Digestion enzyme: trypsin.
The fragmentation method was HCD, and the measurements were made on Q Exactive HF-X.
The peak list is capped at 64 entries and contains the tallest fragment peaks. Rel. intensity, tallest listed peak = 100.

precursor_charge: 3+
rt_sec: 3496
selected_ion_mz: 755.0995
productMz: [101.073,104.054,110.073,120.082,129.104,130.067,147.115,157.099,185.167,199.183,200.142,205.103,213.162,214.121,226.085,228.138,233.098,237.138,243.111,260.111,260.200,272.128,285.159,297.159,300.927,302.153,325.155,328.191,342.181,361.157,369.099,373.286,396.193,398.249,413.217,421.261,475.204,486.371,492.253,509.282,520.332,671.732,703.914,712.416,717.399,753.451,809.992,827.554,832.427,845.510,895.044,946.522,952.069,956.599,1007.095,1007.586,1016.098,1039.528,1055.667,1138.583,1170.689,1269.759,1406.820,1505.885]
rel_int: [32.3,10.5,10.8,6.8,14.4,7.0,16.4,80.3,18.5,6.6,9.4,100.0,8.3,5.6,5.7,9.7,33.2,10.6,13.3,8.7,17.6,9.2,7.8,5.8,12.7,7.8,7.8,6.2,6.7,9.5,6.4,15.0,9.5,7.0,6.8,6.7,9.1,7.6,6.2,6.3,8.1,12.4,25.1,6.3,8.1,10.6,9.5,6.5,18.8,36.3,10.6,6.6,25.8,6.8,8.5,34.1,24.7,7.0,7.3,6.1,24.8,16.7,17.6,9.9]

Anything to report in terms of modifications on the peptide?
No modification to report.

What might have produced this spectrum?
TMQNVAIVHVDVENNLLLLK, probability 99%

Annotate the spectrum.
205.103 a2, 845.510 y15 2+, 1007.586 y18-NH3 2+, 233.098 b2, 101.073 imm Q, 952.069 y17 2+, 703.914 y12 2+, 1170.689 y10, 1016.098 y18 2+, 185.167 internal IV-CO, 260.200 y2, 1406.820 y12, 1269.759 y11, 147.115 y1, 373.286 y3, 129.104 y1-H2O, 243.111 internal QN, 110.073 imm H, 895.044 y16 2+, 237.138 internal VH, 753.451 y13 2+, 104.054 imm M, 1505.885 y13, 228.138 internal NL, 809.992 y14 2+, 361.157 b3, 200.142 internal NL-CO, 475.204 b4, 260.111 internal MQ, 1007.095 y18-H2O 2+, 213.162 internal IV, 285.159 internal NVA, 486.371 y4, 1055.667 y9, 398.249 internal NVAI, 413.217 internal QNVA, 956.599 y8, 421.261 internal AIVH, 342.181 internal QNV, 827.554 y7, 214.121 internal NV

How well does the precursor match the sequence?
The error is +15.9 ppm relative to the theoretical m/z of 755.0875.

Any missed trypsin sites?
No missed sites.

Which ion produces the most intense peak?
For m/z 205.103, the assignment is a2: the first 2 residues (TM), charge 1+, minus CO.